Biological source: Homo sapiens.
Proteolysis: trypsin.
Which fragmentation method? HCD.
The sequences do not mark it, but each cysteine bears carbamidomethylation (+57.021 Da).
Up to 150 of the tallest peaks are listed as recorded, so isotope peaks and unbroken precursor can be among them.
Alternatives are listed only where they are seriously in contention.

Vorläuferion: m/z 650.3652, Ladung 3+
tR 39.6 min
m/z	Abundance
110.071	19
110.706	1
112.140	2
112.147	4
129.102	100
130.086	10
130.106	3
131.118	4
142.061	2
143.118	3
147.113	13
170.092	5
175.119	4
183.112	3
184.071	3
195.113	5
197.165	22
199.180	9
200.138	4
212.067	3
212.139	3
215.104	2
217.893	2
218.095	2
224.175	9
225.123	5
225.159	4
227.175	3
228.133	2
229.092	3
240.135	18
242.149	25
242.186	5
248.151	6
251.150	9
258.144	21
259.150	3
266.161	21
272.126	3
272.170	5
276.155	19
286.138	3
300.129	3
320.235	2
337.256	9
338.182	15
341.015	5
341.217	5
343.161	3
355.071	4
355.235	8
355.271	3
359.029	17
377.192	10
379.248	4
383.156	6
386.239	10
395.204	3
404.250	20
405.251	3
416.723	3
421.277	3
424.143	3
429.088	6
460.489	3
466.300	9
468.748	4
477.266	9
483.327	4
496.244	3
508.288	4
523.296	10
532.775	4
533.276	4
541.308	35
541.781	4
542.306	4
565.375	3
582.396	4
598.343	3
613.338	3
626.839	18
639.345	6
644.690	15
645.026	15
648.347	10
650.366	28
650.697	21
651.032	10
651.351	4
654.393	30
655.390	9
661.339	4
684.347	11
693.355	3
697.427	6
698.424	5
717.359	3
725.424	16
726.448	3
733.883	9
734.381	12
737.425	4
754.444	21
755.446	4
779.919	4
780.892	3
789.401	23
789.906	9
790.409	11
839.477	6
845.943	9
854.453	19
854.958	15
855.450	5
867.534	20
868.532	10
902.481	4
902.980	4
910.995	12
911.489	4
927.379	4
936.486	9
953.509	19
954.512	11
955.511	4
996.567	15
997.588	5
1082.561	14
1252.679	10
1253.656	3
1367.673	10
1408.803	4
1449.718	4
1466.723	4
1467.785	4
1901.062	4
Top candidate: KLLQVDGLENNALHKEK
How sure: 99%
Calculated mass: 1948.0742 Da
Precursor mass error: -0.2 ppm
Intensity explained: 80%
Bond coverage: 16 of 16
Organism: Homo sapiens
Observed mass: 1948.074 Da
Order taken from the database: none
Peak labels:
110.071: immonium H
129.102: y1-H2O
130.086: y1-NH3
130.106: y1-H2O M+1
147.113: y1
199.180: LL-CO internal
200.138: QV-CO internal
215.104: VD internal
224.175: b2-H2O
225.159: b2-NH3
227.175: LL internal
228.133: QV internal
229.092: NN internal
242.149: LQ internal
242.186: b2
251.150: LH internal
258.144: y2-H2O
259.150: y2-H2O M+1
266.161: HK internal
272.126: VDG internal
276.155: y2
286.138: DGL internal
300.129: NNA internal
337.256: b3-H2O
341.217: LQV internal
343.161: QVD internal
355.235: LLQ internal
355.271: b3
377.192: HKE-H2O internal
379.248: LHK internal
386.239: y3-H2O
395.204: HKE internal
404.250: y3
405.251: y3 M+1
466.300: b4-NH3
468.748: y8-NH3++
477.266: y8++
483.327: b4
508.288: LHKE internal
523.296: y4-H2O
532.775: y9-H2O++
533.276: y9-NH3++
541.308: y4
541.781: y9++
565.375: b5-NH3
582.396: b5
626.839: y11++
639.345: b12-H2O++
644.690: precursor-NH3+++
645.026: precursor-NH3+++ M+1
648.347: b12++
650.366: precursor+++
650.697: precursor+++ M+1
651.032: precursor+++ M+2
654.393: y5
684.347: y12++
697.427: b6
725.424: y6
726.448: a7
733.883: y13++
734.381: y13++ M+1
737.425: b7-NH3
754.444: b7
755.446: b7 M+1
789.401: y14-NH3++
789.906: y14-NH3++ M+1
790.409: y14-NH3++ M+2
839.477: y7
845.943: y15-NH3++
854.453: y15++
854.958: y15++ M+1
867.534: b8
868.532: b8 M+1
902.481: y16-NH3++
902.980: y16-NH3++ M+1
910.995: y16++
911.489: y16++ M+1
936.486: y8-NH3
953.509: y8
954.512: y8 M+1
955.511: y8 M+2
996.567: b9
1082.561: y9
1252.679: y11
1367.673: y12
1408.803: b13
1449.718: y13-NH3